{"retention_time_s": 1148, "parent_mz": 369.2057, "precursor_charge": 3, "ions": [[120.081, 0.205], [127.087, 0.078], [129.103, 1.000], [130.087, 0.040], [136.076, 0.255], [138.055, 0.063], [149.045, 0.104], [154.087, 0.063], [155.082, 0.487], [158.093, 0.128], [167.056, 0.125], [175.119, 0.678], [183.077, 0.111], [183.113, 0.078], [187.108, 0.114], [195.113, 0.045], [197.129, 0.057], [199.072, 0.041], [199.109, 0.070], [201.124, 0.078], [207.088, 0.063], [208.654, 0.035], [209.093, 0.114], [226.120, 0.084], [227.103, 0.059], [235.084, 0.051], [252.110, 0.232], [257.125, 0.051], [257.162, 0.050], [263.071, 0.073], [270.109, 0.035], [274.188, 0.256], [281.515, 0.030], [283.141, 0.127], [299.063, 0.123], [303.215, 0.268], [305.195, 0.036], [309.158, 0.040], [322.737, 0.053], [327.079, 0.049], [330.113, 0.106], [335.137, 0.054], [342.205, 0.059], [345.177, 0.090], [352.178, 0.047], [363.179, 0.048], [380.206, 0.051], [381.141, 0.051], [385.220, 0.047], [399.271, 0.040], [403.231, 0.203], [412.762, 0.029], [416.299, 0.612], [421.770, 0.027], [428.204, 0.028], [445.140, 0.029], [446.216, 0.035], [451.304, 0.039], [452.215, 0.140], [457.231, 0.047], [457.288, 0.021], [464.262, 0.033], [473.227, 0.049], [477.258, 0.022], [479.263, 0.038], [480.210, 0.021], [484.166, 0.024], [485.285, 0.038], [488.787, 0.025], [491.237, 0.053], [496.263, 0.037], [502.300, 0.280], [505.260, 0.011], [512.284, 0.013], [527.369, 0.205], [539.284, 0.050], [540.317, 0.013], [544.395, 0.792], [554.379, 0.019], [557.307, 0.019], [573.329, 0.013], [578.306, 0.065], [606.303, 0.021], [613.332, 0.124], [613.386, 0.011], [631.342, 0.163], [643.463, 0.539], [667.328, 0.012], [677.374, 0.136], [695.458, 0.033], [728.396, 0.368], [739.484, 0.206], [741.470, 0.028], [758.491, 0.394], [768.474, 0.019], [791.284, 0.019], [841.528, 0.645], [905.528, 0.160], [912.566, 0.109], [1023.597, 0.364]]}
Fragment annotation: [(175.119, "y1 +R"), (303.215, "y2 +K"), (416.299, "y3 +L"), (208.654, "y3^2"), (544.395, "y4 +K"), (643.463, "y5 +V"), (758.491, "y6 +D"), (905.528, "y7 +M(ox)"), (488.787, "y8^2 +A"), (158.093, "y1-NH3"), (399.271, "y3-NH3"), (527.369, "y4-NH3"), (741.470, "y6-NH3"), (841.528, "y7-CH4SO"), (912.566, "y8-CH4SO"), (183.077, "b2-H2O"), (330.113, "b3-H2O"), (445.140, "b4-H2O")]
Interpretation: EAM(ox)DVKLKR [99%]
Molecular formula: C46H84N14O15S
Calculated mass: 1104.5961 Da
Matched intensity: 39%
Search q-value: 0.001
Taxon: Homo sapiens
Observed mass: 1104.595 Da
Order not fixed by the main ion series: none

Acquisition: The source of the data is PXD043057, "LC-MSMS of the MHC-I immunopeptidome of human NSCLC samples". Sample from Homo sapiens. Conditions of this sample: material: lung tumor tissue; clinical group: non-small cell lung carcinoma; extract: MHC class I immunoprecipitation (W6/32), eluted peptides. Peptides analyzed as is, no protease digest. Run on orbitrap.